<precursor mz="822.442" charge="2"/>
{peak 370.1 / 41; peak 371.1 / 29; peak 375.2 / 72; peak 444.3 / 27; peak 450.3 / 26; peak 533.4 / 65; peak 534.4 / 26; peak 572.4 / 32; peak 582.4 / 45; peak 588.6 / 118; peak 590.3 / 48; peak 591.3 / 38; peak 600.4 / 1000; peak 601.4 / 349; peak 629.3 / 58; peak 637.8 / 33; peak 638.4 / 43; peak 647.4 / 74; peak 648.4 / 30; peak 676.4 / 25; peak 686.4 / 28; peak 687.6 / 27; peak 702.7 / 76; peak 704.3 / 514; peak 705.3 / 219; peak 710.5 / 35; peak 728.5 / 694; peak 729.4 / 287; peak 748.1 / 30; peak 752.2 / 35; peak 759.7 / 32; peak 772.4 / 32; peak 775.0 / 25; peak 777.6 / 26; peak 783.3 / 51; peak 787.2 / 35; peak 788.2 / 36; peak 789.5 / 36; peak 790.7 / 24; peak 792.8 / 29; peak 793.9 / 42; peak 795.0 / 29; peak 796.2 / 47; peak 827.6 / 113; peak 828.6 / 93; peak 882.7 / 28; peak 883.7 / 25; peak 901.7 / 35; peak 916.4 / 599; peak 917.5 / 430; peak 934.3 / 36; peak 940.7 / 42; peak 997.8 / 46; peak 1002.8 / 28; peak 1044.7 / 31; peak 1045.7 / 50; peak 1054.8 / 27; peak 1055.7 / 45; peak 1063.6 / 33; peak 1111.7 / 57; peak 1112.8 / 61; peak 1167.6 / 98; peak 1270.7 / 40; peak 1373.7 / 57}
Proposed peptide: (fo)-LVEYGGGLVQPGASLR (probable, 90%)
Chemical formula: C73H118N20O23
Calculated mass: 1642.8679 Da
Share of listed intensity explained: 75%
Backbone bonds with an ion: 9 of 15
Matched peaks:
370.1: b3
375.2: y3
533.4: b4
534.4: b4 isotope
572.4: b5-H2O
582.4: y6-H2O
590.3: b5
600.4: y6
601.4: y6 isotope
629.3: b6-H2O
647.4: b6
648.4: b6 isotope
676.4: a7
686.4: b7-H2O
704.3: b7
705.3: b7 isotope
728.5: y7
729.4: y7 isotope
827.6: y8
916.4: b9
917.5: b9 isotope
940.7: y9
1044.7: b10
1054.8: y11
1111.7: y12

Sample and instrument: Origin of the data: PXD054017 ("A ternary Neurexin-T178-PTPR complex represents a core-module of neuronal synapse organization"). Organisms in this study: Mus musculus and Rattus norvegicus. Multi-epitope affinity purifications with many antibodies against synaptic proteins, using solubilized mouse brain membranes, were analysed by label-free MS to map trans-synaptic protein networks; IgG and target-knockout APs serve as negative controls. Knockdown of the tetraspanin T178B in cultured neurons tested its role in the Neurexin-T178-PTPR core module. Experimental condition: material: brain membrane fraction; treatment: affinity purification with anti-NLGN3; method: Orbitrap Elite, CID top10. Protease used: trypsin. Precursors were fragmented using CID. Fragment m/z values are accurate only to about 0.5.